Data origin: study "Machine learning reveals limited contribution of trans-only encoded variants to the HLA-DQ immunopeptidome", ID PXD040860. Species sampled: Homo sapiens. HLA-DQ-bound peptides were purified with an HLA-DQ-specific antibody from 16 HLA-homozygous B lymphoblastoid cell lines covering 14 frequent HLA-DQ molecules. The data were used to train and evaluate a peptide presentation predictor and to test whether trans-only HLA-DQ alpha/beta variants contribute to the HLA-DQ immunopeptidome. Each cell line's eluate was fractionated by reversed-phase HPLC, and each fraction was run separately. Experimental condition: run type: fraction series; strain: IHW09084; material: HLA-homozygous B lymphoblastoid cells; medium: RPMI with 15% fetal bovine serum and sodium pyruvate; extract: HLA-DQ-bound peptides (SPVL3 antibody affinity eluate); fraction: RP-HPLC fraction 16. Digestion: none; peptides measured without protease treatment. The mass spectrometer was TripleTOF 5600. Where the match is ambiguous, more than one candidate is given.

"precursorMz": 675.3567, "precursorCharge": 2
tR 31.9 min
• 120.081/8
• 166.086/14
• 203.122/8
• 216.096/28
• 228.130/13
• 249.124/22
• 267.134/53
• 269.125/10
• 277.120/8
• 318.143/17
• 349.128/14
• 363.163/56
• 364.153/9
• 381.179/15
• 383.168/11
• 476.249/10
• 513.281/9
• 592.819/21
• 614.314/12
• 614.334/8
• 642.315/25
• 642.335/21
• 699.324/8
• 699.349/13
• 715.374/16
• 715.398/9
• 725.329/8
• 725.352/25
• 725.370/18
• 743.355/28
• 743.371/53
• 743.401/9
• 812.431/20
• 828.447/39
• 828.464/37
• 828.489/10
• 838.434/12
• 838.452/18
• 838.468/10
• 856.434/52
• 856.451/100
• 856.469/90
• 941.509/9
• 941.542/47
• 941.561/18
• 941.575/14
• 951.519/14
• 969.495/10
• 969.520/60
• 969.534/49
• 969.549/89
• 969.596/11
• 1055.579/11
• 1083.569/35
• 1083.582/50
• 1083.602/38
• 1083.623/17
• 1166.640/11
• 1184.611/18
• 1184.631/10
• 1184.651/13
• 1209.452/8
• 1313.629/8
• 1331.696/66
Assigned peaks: 166.086 y1 | 267.134 y2 | 381.179 y3 | 513.281 b4 | 642.315 b5 | 743.371 b6 | 856.451 b7 | 969.534 b8 | 1083.582 b9 | 1184.631 b10 | 592.819 b10^2 | 249.124 y2-H2O | 363.163 y3-H2O | 364.153 y3-NH3 | 476.249 y4-H2O | 269.125 b2-NH3 | 383.168 b3-NH3 | 725.352 b6-H2O | 838.434 b7-H2O | 951.519 b8-H2O | 715.374 a6 | 828.464 a7 | 941.542 a8 | 120.081 imm(F)
Top candidate: ERNIETIINTF 99%
Modified residues: none | Chemical formula: C59H96N16O20 | Error: +0.1 ppm | Source protein: Protein S100-A9 (S100A9, P06702) | Organism: Homo sapiens | Measured neutral mass: 1348.699 Da | Residues whose order the peaks leave open: E1-I4